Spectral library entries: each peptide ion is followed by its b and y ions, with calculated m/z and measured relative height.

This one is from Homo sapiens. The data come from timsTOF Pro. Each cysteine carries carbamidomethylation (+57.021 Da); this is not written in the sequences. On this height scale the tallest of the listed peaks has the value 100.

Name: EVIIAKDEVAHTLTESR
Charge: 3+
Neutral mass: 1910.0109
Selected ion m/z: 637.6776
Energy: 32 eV
#mass/charge	Relative	Ion
1257.607	18	y(11)
1068.594	5	b(10)
1013.537	19	y(9)
914.469	40	y(8)
898.488	22	b(8)
868.957	11	b(16)++
843.432	69	y(7)
841.957	25	y(15)++
825.441	18	b(15)++
785.415	26	y(14)++
769.445	17	b(7)
728.873	100	y(13)++
706.373	33	y(6)
693.355	32	y(12)++
653.854	33	b(12)++
629.307	24	y(11)++
605.325	49	y(5)
603.330	33	b(11)++
571.794	22	y(10)++
499.282	21	b(9)++
492.241	45	y(4)
455.286	31	b(4)
422.220	28	y(7)++
342.202	35	b(3)
262.151	35	y(2)
229.118	24	b(2)
//

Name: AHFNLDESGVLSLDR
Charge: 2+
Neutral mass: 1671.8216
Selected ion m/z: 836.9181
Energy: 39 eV
#mass/charge	Relative	Ion
1464.733	63	y(13)
1317.664	64	y(12)
1090.537	46	y(10)
975.511	64	y(9)
971.422	16	b(9)
846.468	60	y(8)
827.368	57	b(7)
698.326	76	b(6)
603.346	43	y(5)
583.299	79	b(5)
490.262	93	y(4)
470.215	100	b(4)
403.230	73	y(3)
356.172	71	b(3)
209.103	67	b(2)
//

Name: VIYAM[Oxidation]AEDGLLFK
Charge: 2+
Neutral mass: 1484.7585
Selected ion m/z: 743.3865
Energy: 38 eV
#mass/charge	Relative	Ion
1273.613	78	y(11)
1110.550	59	y(10)
1079.508	14	b(10)
1039.513	62	y(9)
966.424	71	b(9)
892.477	87	y(8)
821.440	89	y(7)
692.398	44	y(6)
577.371	68	y(5)
520.349	46	y(4)
447.260	81	b(4)
407.265	100	y(3)
376.223	92	b(3)
294.181	72	y(2)
213.160	84	b(2)
//

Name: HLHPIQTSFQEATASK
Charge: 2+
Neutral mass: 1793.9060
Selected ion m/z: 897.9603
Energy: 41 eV
#mass/charge	Relative	Ion
1561.776	22	b(14)
1544.770	40	y(14)
1407.711	39	y(13)
1389.691	8	b(12)
1310.659	22	y(12)
1197.575	49	y(11)
1189.611	17	b(10)
1069.516	31	y(10)
968.468	42	y(9)
734.368	40	y(7)
726.405	8	b(6)
606.309	56	y(6)
598.346	40	b(5)
485.262	39	b(4)
477.267	50	y(5)
406.230	50	y(4)
388.209	100	b(3)
305.182	53	y(3)
251.150	82	b(2)
234.145	72	y(2)
//

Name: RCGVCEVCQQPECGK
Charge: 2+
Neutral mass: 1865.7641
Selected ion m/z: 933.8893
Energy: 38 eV
#mass/charge	Relative	Ion
1277.518	41	b(10)
1006.408	100	y(8)
861.371	45	b(7)
590.260	93	y(5)
493.208	55	y(4)
374.160	25	b(3)
364.165	71	y(3)
//

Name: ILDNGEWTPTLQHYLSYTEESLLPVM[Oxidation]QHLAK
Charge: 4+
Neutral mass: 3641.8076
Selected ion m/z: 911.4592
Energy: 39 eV
#mass/charge	Relative	Ion
1611.841	10	y(14)
1357.697	33	y(23)++
1296.119	77	b(22)++
1252.708	43	y(11)
1240.621	35	b(11)
1239.577	52	b(21)++
1196.061	71	b(20)++
1138.075	20	y(19)++
1131.539	31	b(19)++
1069.546	60	y(18)++
1067.018	58	b(18)++
1052.592	19	y(9)
1016.494	9	b(17)++
988.014	20	y(17)++
939.508	72	y(8)
934.963	35	b(16)++
929.436	23	b(8)
891.446	37	b(15)++
842.455	38	y(7)
834.904	100	b(14)++
828.389	26	b(7)
755.900	49	y(13)++
743.387	52	y(6)
642.309	19	b(6)
626.858	48	y(11)++
596.352	10	y(5)
583.342	68	y(10)++
526.800	85	y(9)++
513.267	45	b(5)
470.258	77	y(8)++
468.293	41	y(4)
456.245	46	b(4)
342.202	56	b(3)
331.234	60	y(3)
//

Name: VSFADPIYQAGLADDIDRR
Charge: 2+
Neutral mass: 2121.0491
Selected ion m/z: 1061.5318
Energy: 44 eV
#mass/charge	Relative	Ion
1101.565	32	y(10)
1030.528	45	y(9)
973.506	84	y(8)
893.440	65	b(8)
860.422	100	y(7)
730.377	52	b(7)
674.358	69	y(5)
617.293	44	b(6)
559.331	69	y(4)
520.240	53	b(5)
405.213	83	b(4)
334.176	100	b(3)
331.220	36	y(2)
//

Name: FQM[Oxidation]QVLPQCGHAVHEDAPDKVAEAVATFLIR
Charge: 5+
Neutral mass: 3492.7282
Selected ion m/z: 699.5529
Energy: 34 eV
#mass/charge	Relative	Ion
1366.185	34	y(25)++
1189.694	8	y(11)
1145.103	16	y(21)++
1090.625	30	y(10)
1076.573	37	y(20)++
1019.588	8	y(9)
991.521	31	y(18)++
982.941	28	b(17)++
922.991	32	y(17)++
890.546	37	y(8)
858.470	59	y(16)++
819.509	88	y(7)
800.956	50	y(15)++
765.438	77	y(14)++
763.381	53	b(6)
720.440	91	y(6)
716.912	39	y(13)++
707.324	41	b(12)++
659.398	25	y(12)++
650.297	88	b(5)
649.403	95	y(5)
551.228	34	b(4)
548.355	45	y(4)
445.777	19	y(8)++
423.170	48	b(3)
401.287	65	y(3)
288.203	48	y(2)
276.134	100	b(2)
//